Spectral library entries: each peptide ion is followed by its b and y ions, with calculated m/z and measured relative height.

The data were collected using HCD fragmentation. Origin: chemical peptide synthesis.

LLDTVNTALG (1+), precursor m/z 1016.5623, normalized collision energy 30
1. 227.175 : 67 "b(2)"
2. 342.202 : 82 "b(3)"
3. 443.250 : 100 "b(4)"
4. 542.318 : 61 "b(5)"
5. 656.361 : 34 "b(6)"
6. 757.409 : 28 "b(7)"
7. 828.446 : 28 "b(8)"

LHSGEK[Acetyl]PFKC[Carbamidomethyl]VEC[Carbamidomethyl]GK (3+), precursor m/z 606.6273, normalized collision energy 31
1. 147.113 : 27 "y(1)"
2. 204.134 : 8 "y(2)"
3. 251.150 : 76 "b(2)"
4. 338.182 : 7 "b(3)"
5. 364.165 : 26 "y(3)"
6. 493.208 : 7 "y(4)"
7. 562.765 : 5 "y(9)^2"
8. 592.276 : 5 "y(5)"
9. 647.818 : 20 "y(10)^2"
10. 694.352 : 16 "b(6)"
11. 740.850 : 28 "y(12)^2"
12. 752.307 : 29 "y(6)"
13. 784.366 : 100 "y(13)^2"
14. 852.895 : 5 "y(14)^2"
15. 880.402 : 6 "y(7)"
16. 1027.470 : 5 "y(8)"
17. 1124.523 : 37 "y(9)"

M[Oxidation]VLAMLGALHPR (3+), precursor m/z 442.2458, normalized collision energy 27
1. 175.119 : 10 "y(1)"
2. 205.119 : 13 "y(3)^2"
3. 247.111 : 31 "b(2)"
4. 261.661 : 6 "y(4)^2"
5. 272.172 : 48 "y(2)"
6. 297.180 : 6 "y(5)^2"
7. 325.690 : 26 "y(6)^2"
8. 360.195 : 20 "b(3)"
9. 382.232 : 42 "y(7)^2"
10. 409.231 : 44 "y(3)"
11. 431.232 : 7 "b(4)"
12. 447.753 : 33 "y(8)^2"
13. 483.271 : 44 "y(9)^2"
14. 522.315 : 26 "y(4)"
15. 539.813 : 43 "y(10)^2"
16. 562.273 : 5 "b(5)"
17. 589.347 : 2 "y(11)^2"
18. 593.352 : 20 "y(5)"
19. 650.373 : 100 "y(6)"
20. 763.457 : 44 "y(7)"
21. 803.415 : 2 "b(8)"
22. 894.498 : 16 "y(8)"
23. 965.535 : 7 "y(9)"

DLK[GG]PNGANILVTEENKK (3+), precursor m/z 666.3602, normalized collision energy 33
1. 147.113 : 13 "y(1)"
2. 229.118 : 17 "b(2)"
3. 389.251 : 14 "y(3)"
4. 471.256 : 85 "b(3)"
5. 518.293 : 11 "y(4)"
6. 647.336 : 16 "y(5)"
7. 658.364 : 6 "y(12)^2"
8. 715.386 : 12 "y(13)^2"
9. 748.384 : 59 "y(6)"
10. 763.912 : 100 "y(14)^2"
11. 810.410 : 13 "b(7)"
12. 847.452 : 67 "y(7)"
13. 884.981 : 12 "y(15)^2"
14. 924.453 : 22 "b(8)"
15. 960.536 : 57 "y(8)"
16. 1037.537 : 9 "b(9)"
17. 1073.620 : 11 "y(9)"
18. 1187.663 : 13 "y(10)"
19. 1315.722 : 16 "y(12)"

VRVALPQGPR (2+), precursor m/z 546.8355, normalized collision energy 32
1. 175.119 : 17 "y(1)"
2. 256.177 : 34 "b(2)"
3. 272.172 : 6 "y(2)"
4. 318.713 : 3 "b(6)^2"
5. 329.193 : 7 "y(3)"
6. 355.245 : 6 "b(3)"
7. 382.742 : 2 "b(7)^2"
8. 411.253 : 4 "b(8)^2"
9. 426.282 : 10 "b(4)"
10. 457.252 : 2 "y(4)"
11. 497.301 : 14 "y(9)^2"
12. 539.366 : 70 "b(5)"
13. 554.305 : 75 "y(5)"
14. 636.419 : 2 "b(6)"
15. 667.389 : 18 "y(6)"
16. 738.426 : 48 "y(7)"
17. 764.478 : 32 "b(7)"
18. 821.499 : 24 "b(8)"
19. 837.494 : 100 "y(8)"
20. 918.552 : 7 "b(9)"

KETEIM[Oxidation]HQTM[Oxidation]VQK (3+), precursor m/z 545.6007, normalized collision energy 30
1. 147.113 : 55 "y(1)"
2. 258.145 : 30 "b(2)"
3. 275.171 : 19 "y(2)"
4. 374.240 : 10 "y(3)"
5. 374.681 : 4 "b(6)^2"
6. 375.694 : 6 "y(6)^2"
7. 443.210 : 25 "b(7)^2"
8. 444.224 : 29 "y(7)^2"
9. 488.235 : 12 "b(4)"
10. 507.240 : 29 "b(8)^2"
11. 517.742 : 16 "y(8)^2"
12. 521.275 : 7 "y(4)"
13. 557.763 : 14 "b(9)^2"
14. 574.284 : 13 "y(9)^2"
15. 601.319 : 23 "b(5)"
16. 622.323 : 57 "y(5)"
17. 631.281 : 45 "b(10)^2"
18. 638.805 : 6 "y(10)^2"
19. 680.815 : 39 "b(11)^2"
20. 689.329 : 100 "y(11)^2"
21. 744.845 : 43 "b(12)^2"
22. 748.355 : 12 "b(6)"
23. 750.381 : 39 "y(6)"
24. 753.850 : 77 "y(12)^2"
25. 887.440 : 25 "y(7)"
26. 1034.476 : 6 "y(8)"